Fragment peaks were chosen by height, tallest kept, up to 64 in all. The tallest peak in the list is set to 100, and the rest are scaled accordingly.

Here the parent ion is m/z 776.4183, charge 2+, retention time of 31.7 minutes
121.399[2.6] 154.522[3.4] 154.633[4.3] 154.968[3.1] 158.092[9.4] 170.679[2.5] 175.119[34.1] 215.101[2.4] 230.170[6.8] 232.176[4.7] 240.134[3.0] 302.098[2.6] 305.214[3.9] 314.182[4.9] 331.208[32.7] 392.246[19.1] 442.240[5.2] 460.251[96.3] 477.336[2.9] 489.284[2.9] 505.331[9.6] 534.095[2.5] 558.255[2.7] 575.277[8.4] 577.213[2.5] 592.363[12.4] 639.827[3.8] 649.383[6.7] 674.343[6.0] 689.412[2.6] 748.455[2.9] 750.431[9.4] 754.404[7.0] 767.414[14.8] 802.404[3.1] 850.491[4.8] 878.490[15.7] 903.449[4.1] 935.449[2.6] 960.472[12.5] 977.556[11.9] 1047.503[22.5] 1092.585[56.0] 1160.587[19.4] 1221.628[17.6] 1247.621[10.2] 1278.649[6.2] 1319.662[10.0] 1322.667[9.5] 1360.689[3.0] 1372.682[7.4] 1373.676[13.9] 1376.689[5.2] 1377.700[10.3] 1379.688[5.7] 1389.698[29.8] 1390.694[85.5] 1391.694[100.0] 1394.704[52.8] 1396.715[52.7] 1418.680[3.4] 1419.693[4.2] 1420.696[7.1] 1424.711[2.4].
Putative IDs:
* [+304.2071]-SLSGTQVDEGVR 99%
Calculated monoisotopic mass: 1550.8225 Da
Error: -0.3 ppm
Backbone bonds with an ion: 11 of 11
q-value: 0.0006
From protein: Dihydropyrimidinase-related protein 3 (Dpysl3, Q62188)
Observed mass: 1550.822 Da
Labelled peaks: 175.119 is y1, 331.208 is y3, 460.251 is y4, 575.277 is y5, 674.343 is y6, 802.404 is y7, 903.449 is y8, 960.472 is y9, 1047.503 is y10, 1160.587 is y11, 392.246 is b1, 505.331 is b2, 592.363 is b3, 649.383 is b4, 750.431 is b5, 878.490 is b6, 977.556 is b7, 1092.585 is b8, 1221.628 is b9, 1278.649 is b10, 158.092 is y1-NH3, 314.182 is y3-NH3, 442.240 is y4-H2O, 558.255 is y5-NH3, 1360.689 is b11-NH3, 477.336 is a2, 850.491 is a6, 767.414 is parent-H2O 2+, 215.101 is int(VD), 302.098 is int(DEG), 305.214 is intact tag

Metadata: The sample was obtained from Mus musculus. Sample details: extract: streptavidin-enriched biotinylated proteins; fraction: fraction 2. The digestion used trypsin. Fragmentation was done with HCD.